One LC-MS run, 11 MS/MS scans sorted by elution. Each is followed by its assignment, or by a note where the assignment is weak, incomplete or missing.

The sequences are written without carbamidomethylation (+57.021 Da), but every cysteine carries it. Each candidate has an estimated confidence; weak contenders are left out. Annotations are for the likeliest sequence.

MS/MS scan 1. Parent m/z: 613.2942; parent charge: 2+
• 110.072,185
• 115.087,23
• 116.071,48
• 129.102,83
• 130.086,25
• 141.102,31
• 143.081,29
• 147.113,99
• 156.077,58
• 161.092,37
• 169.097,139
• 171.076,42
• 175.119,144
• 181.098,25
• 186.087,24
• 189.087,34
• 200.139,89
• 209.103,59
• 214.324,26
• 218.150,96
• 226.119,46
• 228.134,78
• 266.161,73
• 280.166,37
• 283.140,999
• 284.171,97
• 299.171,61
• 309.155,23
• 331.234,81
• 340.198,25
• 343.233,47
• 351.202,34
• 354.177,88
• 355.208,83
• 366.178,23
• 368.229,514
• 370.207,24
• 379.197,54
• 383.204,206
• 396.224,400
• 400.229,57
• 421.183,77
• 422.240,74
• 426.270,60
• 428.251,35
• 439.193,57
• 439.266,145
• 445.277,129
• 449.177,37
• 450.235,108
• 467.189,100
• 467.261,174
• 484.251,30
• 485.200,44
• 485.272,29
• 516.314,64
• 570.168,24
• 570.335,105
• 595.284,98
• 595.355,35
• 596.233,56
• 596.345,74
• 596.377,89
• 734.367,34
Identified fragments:
* 147.113 = y1+ +K
* 734.367 = y7+
* 189.087 = b2+ +ST
* 129.102 = y1-H2O+
* 130.086 = y1-NH3+
* 343.233 = y3-H2O+
* 171.076 = b2-H2O+
* 161.092 = a2+
Candidate: STSSQNSDGTIK selected as M+1 [30%]

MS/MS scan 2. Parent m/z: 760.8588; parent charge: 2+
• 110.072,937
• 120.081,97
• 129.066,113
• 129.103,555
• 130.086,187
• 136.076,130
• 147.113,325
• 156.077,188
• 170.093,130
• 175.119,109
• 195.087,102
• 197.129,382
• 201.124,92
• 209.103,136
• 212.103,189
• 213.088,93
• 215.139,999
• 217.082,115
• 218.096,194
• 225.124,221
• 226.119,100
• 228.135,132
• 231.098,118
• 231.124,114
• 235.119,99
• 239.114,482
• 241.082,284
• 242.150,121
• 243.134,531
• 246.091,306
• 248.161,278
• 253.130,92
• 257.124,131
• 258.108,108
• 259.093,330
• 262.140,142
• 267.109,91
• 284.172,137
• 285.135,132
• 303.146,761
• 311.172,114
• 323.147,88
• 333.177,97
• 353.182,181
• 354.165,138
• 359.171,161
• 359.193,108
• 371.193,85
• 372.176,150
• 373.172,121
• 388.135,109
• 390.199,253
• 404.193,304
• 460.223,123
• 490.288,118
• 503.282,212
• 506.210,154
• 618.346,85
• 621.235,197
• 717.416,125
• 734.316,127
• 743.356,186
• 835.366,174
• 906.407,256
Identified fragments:
* 147.113 = y1+ +K
* 262.140 = y2+ +D
* 506.210 = y4+ +DE
* 621.235 = y5+ +D
* 734.316 = y6+ +L
* 835.366 = y7+ +T
* 906.407 = y8+ +A
* 243.134 = b2+ +IE
* 372.176 = b3+ +E
* 129.103 = y1-H2O+
* 130.086 = y1-NH3+
* 373.172 = y3-H2O+
* 225.124 = b2-H2O+
* 354.165 = b3-H2O+
* 215.139 = a2+
* 388.135 = EEE internal
Candidate: IEEEIATLDDEDK selected as M+1 [99%]
Modifications: none
Chemical formula: C63H102N14O29
Matched intensity: 33%
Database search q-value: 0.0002
Residues whose order the peaks leave open: I1-E2, E4-I5, D10-E11

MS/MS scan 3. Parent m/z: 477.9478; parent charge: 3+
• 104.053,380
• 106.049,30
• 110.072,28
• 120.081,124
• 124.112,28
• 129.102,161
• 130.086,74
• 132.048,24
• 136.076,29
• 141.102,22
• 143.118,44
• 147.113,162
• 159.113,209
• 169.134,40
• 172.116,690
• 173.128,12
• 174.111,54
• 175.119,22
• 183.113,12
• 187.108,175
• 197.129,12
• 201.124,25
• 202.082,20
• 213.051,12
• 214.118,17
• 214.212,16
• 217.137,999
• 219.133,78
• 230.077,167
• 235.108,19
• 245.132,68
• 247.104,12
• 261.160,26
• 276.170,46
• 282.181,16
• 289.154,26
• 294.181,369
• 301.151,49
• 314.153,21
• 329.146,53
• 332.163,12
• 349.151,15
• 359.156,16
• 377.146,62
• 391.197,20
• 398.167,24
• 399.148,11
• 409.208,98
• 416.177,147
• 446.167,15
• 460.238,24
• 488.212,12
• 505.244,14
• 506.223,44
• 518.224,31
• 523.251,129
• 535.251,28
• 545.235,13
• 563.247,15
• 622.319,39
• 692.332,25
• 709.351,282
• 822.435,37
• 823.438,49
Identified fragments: none made
Candidate: no reliable match

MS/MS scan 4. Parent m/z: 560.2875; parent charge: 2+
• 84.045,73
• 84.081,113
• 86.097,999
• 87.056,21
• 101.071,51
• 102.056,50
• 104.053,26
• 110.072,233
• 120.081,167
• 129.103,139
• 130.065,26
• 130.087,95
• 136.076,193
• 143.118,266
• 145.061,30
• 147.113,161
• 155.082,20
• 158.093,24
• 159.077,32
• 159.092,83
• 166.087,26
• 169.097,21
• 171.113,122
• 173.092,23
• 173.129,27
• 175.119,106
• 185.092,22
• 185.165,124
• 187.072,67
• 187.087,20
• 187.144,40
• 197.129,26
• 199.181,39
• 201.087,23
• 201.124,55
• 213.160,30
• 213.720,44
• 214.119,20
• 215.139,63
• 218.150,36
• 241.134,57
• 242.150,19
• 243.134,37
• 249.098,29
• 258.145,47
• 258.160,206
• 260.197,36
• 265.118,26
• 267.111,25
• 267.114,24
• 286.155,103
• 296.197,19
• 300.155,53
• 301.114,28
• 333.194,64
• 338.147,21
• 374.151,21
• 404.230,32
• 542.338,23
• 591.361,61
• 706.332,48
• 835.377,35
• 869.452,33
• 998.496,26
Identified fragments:
* 147.113 = y1+ +K
* 333.194 = y2+ +W
* 404.230 = y3+ +A
* 706.332 = y6+ +GNM
* 835.377 = y7+ +E
* 171.113 = b2+ +GI
* 129.103 = y1-H2O+
* 130.087 = y1-NH3+
* 143.118 = a2+
* 159.077 = EG-CO internal
* 187.072 = EG internal
* 215.139 = IE-CO internal
* 243.134 = IE internal
* 300.155 = IEG internal
* 301.114 = EGN internal
* 374.151 = GNMA internal
* 84.045 = E-H2O immonium
* 84.081 = K-NH3 immonium
* 86.097 = L/I immonium
* 87.056 = N immonium
* 102.056 = E immonium
* 104.053 = M immonium
* 159.092 = W immonium
Candidate: GIIEGNMAWK selected as M+1 [85%]
Modifications: none
Chemical formula: C50H79N13O14S
Matched intensity: 55%
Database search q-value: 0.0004
Source protein: ATP synthase subunit a (atpB, Q99SE9)
Residues: 65-74
Residues whose order the peaks leave open: G1-I2, G5-M7

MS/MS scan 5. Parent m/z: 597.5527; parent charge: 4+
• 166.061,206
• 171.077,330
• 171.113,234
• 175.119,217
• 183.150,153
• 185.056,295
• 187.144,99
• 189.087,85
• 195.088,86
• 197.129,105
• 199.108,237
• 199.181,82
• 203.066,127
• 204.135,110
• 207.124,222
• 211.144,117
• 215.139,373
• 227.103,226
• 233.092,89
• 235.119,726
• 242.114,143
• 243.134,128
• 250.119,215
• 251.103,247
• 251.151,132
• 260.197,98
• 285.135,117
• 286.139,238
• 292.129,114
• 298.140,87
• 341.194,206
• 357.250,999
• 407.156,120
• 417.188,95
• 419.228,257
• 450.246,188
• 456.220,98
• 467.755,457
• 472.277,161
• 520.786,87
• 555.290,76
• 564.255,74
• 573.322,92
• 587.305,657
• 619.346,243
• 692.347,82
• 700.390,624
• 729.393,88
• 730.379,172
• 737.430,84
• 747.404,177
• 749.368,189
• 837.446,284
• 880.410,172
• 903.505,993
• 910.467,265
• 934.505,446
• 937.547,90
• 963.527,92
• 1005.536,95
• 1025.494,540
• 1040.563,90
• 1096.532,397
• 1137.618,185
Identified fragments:
* 204.135 = y2+ +GK
* 341.194 = y3+ +H
* 456.220 = y4+ +D
* 555.290 = y5+ +V
* 692.347 = y6+ +H
* 749.368 = y7+ +G
* 880.410 = y8+ +M
* 203.066 = a2+
Candidate: DDPEAIERPAVVTIMGHVDHGK selected as M+1 [90%]
Modifications: none
Chemical formula: C102H164N30O34S
Matched intensity: 7%
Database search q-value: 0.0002
Source protein: Translation initiation factor IF-2 (infB, P65133)
Residues: 201-222
Residues whose order the peaks leave open: D1-I14, G21-K22

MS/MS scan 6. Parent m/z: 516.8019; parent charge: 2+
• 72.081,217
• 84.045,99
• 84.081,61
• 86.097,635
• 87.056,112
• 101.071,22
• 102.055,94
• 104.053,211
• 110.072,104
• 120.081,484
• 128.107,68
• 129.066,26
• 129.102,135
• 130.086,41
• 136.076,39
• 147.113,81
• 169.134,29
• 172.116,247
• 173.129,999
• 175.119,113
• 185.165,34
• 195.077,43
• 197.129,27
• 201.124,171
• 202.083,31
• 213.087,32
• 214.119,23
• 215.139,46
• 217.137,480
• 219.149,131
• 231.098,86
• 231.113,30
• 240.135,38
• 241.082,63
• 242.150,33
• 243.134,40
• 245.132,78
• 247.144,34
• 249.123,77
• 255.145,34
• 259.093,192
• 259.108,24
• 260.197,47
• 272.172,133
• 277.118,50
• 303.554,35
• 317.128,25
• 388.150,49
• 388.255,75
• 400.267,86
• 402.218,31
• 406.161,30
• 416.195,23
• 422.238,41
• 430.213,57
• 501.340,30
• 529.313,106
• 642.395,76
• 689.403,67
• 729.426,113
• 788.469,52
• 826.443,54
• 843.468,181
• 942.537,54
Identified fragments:
* 147.113 = y1+ +K
* 260.197 = y2+ +I
* 388.255 = y4+ +GA
* 501.340 = y5+ +I
* 689.403 = y7+ +GM
* 788.469 = y8+ +V
* 245.132 = b2+ +MI
* 129.102 = y1-H2O+
* 130.086 = y1-NH3+
* 217.137 = a2+
* 242.150 = IGA internal
* 72.081 = V immonium
* 84.081 = K-NH3 immonium
* 86.097 = L/I immonium
* 104.053 = M immonium
Candidate: MIVGMIGAIK [85%]
Modifications: none
Chemical formula: C46H85N11O11S2
Precursor error: +2.0 ppm
Matched intensity: 32%
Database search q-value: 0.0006
Residues whose order the peaks leave open: M1-I2, G4-M5, G7-A8

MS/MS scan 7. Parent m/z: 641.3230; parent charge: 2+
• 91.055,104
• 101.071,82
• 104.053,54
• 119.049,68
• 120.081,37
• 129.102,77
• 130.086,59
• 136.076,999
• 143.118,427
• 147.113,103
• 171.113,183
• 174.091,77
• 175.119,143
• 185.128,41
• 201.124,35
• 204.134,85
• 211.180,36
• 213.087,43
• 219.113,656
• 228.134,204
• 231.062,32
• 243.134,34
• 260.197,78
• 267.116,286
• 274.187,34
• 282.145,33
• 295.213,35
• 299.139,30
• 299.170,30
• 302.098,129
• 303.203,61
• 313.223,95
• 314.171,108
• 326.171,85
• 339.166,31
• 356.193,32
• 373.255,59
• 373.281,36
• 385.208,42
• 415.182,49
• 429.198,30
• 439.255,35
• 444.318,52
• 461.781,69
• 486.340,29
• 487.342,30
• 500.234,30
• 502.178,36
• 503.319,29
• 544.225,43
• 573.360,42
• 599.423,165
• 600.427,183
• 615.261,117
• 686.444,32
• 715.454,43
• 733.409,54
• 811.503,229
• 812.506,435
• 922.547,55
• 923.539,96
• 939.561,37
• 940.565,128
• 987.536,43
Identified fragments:
* 147.113 = y1+ +K
* 260.197 = y2+ +I
* 373.281 = y3+ +I
* 444.318 = y4+ +A
* 573.360 = y5+ +E
* 686.444 = y6+ +I
* 987.536 = y9+ +DDA
* 129.102 = y1-H2O+
* 130.086 = y1-NH3+
* 267.116 = a2+
* 302.098 = DDA internal
* 314.171 = AIE internal
* 385.208 = AIEA internal
* 415.182 = DDAI internal
* 429.198 = DAIE internal
* 104.053 = M immonium
* 136.076 = Y immonium
Candidate: YMDDAIEAIIK [95%]
Modifications: none
Chemical formula: C57H92N12O19S
Precursor error: -0.6 ppm
Matched intensity: 32%
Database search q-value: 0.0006
Source protein: Uncharacterized epimerase/dehydratase SAV0553 (SAV0553, Q99W56)
Residues: 214-224
Residues whose order the peaks leave open: Y1-M2, D3-A5

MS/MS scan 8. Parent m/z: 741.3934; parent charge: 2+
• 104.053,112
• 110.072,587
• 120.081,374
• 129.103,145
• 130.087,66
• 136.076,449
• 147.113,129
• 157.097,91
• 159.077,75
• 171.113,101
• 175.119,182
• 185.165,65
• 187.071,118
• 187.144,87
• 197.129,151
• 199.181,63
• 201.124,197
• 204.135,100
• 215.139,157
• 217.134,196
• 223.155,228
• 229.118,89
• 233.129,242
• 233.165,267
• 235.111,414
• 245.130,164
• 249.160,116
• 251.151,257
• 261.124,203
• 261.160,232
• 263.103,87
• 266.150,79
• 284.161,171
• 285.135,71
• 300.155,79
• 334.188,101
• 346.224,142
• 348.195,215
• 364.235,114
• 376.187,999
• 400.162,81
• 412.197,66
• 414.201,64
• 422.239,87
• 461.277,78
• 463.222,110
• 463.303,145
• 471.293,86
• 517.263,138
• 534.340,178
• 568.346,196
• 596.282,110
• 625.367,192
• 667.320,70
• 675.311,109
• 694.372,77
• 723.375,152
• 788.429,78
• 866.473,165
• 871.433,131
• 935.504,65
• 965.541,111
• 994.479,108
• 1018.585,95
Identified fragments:
* 147.113 = y1+ +K
* 204.135 = y2+ +G
* 471.293 = y5+ +PGI
* 568.346 = y6+ +P
* 625.367 = y7+ +G
* 788.429 = y8+ +Y
* 935.504 = y9+ +F
* 215.139 = b2+ +LT
* 129.103 = y1-H2O+
* 130.087 = y1-NH3+
* 197.129 = b2-H2O+
* 284.161 = b3-H2O+
* 187.144 = a2+
* 422.239 = PPGIG internal
* 104.053 = M immonium
* 120.081 = F immonium
* 136.076 = Y immonium
Candidate: LTSMIFYGPPGIGK selected as M+1 [90%]
Modifications: none
Chemical formula: C70H109N15O18S
Matched intensity: 25%
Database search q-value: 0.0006
Residues whose order the peaks leave open: L1-T2, S3-I5, P10-I12

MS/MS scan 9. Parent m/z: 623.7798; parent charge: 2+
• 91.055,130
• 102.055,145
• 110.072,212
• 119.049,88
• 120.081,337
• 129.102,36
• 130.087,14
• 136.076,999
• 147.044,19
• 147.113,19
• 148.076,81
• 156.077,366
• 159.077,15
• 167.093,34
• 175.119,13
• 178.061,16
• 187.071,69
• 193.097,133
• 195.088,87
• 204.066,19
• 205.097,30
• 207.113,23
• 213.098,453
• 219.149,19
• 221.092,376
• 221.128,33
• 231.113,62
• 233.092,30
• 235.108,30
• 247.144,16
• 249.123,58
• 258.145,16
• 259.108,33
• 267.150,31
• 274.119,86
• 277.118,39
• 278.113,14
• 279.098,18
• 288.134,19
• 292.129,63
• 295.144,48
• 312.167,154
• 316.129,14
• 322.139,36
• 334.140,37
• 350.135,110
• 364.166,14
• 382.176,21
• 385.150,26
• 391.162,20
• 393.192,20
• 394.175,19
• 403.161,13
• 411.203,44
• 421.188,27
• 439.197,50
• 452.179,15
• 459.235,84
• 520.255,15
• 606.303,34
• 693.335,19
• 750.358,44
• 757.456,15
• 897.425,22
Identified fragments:
* 156.077 = y1+ +H
* 213.098 = y2+ +G
* 312.167 = y3+ +V
* 459.235 = y4+ +F
* 606.303 = y5+ +F
* 693.335 = y6+ +S
* 750.358 = y7+ +G
* 897.425 = y8+ +F
* 221.092 = b2+ +YG
* 350.135 = b3+ +E
* 195.088 = y2-H2O+
* 193.097 = a2+
* 322.139 = a3+
* 159.077 = GE-CO internal
* 187.071 = GE internal
* 205.097 = FG internal
* 207.113 = SF-CO internal
* 219.149 = FV-CO internal
* 235.108 = SF internal
* 247.144 = FV internal
* 249.123 = EF-CO internal
* 259.108 = EF-H2O internal
* 267.150 = FF-CO internal
* 274.119 = FGS-H2O internal
* 277.118 = EF internal
* 292.129 = FGS internal
* 295.144 = FF internal
* 316.129 = GEF-H2O internal
* 334.140 = GEF internal
* 364.166 = SFF-H2O internal
* 382.176 = SFF internal
* 391.162 = GEFG internal
* 439.197 = FGSF internal
* 102.055 = E immonium
* 110.072 = H immonium
* 120.081 = F immonium
* 136.076 = Y immonium
Candidate: YGEFGSFFVGH [99%]
Modifications: none
Chemical formula: C61H75N13O16
Precursor error: -0.3 ppm
Matched intensity: 84%
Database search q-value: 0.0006
Source protein: Coproheme decarboxylase (chdC, Q99W24)
Residues: 226-236
Residues whose order the peaks leave open: Y1-G2

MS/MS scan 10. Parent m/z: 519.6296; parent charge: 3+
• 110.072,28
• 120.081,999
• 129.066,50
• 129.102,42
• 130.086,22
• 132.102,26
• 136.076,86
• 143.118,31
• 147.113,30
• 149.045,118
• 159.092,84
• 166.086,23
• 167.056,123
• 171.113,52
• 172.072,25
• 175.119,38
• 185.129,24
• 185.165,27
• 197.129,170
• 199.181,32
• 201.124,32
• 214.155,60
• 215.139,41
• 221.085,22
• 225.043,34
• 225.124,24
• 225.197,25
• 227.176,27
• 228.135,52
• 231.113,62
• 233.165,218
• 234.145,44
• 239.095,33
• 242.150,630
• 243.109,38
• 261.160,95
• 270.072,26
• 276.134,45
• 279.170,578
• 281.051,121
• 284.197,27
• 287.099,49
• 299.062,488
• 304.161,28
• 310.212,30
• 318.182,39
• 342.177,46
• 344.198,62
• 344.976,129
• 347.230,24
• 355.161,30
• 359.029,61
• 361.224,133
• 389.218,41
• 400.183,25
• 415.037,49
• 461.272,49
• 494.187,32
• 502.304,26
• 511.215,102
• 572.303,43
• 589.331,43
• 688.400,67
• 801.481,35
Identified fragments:
* 147.113 = y1+ +K
* 234.145 = y2+ +S
* 347.230 = y3+ +L
* 461.272 = y4+ +N
* 589.331 = y5+ +Q
* 688.400 = y6+ +V
* 801.481 = y7+ +I
* 129.102 = y1-H2O+
* 130.086 = y1-NH3+
* 572.303 = y5-NH3+
* 225.124 = b2-H2O+
* 511.215 = b5-H2O+
* 215.139 = a2+
Candidate: EIGNDLLIVQNLSK selected as M+1 [90%]
Modifications: none
Chemical formula: C68H118N18O23
Matched intensity: 10%
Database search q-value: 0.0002
Residues whose order the peaks leave open: E1-L7

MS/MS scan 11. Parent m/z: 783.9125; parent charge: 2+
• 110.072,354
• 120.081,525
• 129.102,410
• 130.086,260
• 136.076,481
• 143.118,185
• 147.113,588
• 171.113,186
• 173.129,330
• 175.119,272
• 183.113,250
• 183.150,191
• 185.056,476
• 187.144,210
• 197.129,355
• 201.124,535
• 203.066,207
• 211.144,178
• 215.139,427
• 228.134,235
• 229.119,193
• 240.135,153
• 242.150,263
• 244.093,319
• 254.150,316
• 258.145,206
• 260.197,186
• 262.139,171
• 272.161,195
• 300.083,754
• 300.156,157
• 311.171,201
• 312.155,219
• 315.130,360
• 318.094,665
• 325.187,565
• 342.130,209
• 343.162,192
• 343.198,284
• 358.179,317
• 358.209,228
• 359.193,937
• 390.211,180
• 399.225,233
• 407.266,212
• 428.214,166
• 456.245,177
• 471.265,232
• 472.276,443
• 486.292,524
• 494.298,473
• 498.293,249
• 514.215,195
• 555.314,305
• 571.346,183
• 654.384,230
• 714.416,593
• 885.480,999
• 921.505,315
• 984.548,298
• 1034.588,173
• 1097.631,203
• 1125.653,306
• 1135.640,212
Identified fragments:
* 147.113 = y1+ +K
* 260.197 = y2+ +I
* 407.266 = y3+ +F
* 494.298 = y4+ +S
* 921.505 = y8+
* 1034.588 = y9+ +I
* 1135.640 = y10+ +T
* 203.066 = b2+ +DS
* 318.094 = b3+ +D
* 129.102 = y1-H2O+
* 130.086 = y1-NH3+
* 185.056 = b2-H2O+
* 300.083 = b3-H2O+
* 514.215 = b5-H2O+
* 254.150 = AIS-H2O internal
* 272.161 = AIS internal
* 315.130 = NEA internal
* 428.214 = INEA internal
* 120.081 = F immonium
Candidate: DSDLTINEAISFIK selected as M+1 [99%]
Modifications: none
Chemical formula: C69H112N16O25
Matched intensity: 32%
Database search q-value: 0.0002
Source protein: Transcription antitermination protein NusB (nusB, P65577)
Residues: 21-34
Residues whose order the peaks leave open: D1-S2, N7-I10

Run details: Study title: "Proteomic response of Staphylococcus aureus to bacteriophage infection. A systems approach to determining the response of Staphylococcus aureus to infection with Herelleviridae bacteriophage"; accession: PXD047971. The sample comes from Staphylococcus aureus. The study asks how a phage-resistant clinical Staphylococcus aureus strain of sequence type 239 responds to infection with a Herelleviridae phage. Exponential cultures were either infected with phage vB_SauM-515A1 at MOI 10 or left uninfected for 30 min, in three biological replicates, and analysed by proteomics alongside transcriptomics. Experimental condition: strain: SA191REV (sequence type 239); material: cells; medium: LB. Digestion enzyme: trypsin. MS used: Q Exactive HF.